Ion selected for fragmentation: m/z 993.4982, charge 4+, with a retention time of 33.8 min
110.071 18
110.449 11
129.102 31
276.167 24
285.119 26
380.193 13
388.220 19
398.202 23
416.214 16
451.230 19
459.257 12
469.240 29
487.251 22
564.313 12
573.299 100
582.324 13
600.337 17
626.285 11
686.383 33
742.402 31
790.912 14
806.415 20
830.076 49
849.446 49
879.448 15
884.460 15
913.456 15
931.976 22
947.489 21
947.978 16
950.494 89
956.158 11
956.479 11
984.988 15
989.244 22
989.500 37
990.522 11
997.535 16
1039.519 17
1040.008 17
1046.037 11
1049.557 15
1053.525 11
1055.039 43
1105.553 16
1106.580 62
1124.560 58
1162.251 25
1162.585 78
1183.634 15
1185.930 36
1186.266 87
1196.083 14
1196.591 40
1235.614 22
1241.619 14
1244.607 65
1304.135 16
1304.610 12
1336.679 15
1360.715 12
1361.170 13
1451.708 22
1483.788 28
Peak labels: 276.167 y2 +TR; 573.299 y5 +PAE; 686.383 y6 +L; 849.446 y7 +Y; 950.494 y8 +T; 1049.557 y9 +V; 1106.580 y10 +G; 1235.614 y11 +E; 1336.679 y12 +T; 1451.708 y13 +D; 931.976 y16++ +PWK; 1039.519 y18++ +SQ; 1196.083 y21++ +PTD; 1244.607 y22++ +P; 830.076 y22+++; 1053.525 y27+++; 1105.553 y29+++ +GV; 1124.560 y30+++ +G; 1162.251 y31+++ +L; 1185.930 y32+++ +A; 416.214 b5; 487.251 b6 +A; 600.337 b7 +L; 1483.788 b15; 742.402 b15++; 947.489 b19++; 1055.039 b21++ +SQ; 1196.591 b23++ +PW; 1304.135 y23-H2O++; 1304.610 y23-NH3++; 285.119 b4-H2O; 398.202 b5-H2O; 469.240 b6-H2O; 582.324 b7-H2O; 1046.037 b21-H2O++; 388.220 a5; 459.257 a6; 989.244 precursor-NH3++++; 110.071 immonium H; 989.500 precursor-NH3++++ iso1; 1162.585 y31+++ iso1; 1186.266 y32+++ iso1
Top candidate: GGSTLALGGVLKEYHPPTDSQPWKDTEGVTYLPAETR
Confidence: tentative
Not ruled out: GGSTLALGGVLKEYHPPTDSQPWKDTEGVTYIPAETR [tentative]
The I/L forms fit the peaks equally well.
Precursor neutral mass: 3969.964 Da

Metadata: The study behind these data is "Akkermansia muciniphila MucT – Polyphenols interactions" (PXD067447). Material from Akkermansia muciniphila ATCC BAA-835 was analysed. Sample conditions: strain: MucT (ATCC BAA-835); material: cells; medium: basal medium; treatment: vehicle control; time: 21 h. enzyme=trypsin. How were the spectra acquired? On Orbitrap Exploris 480, using HCD.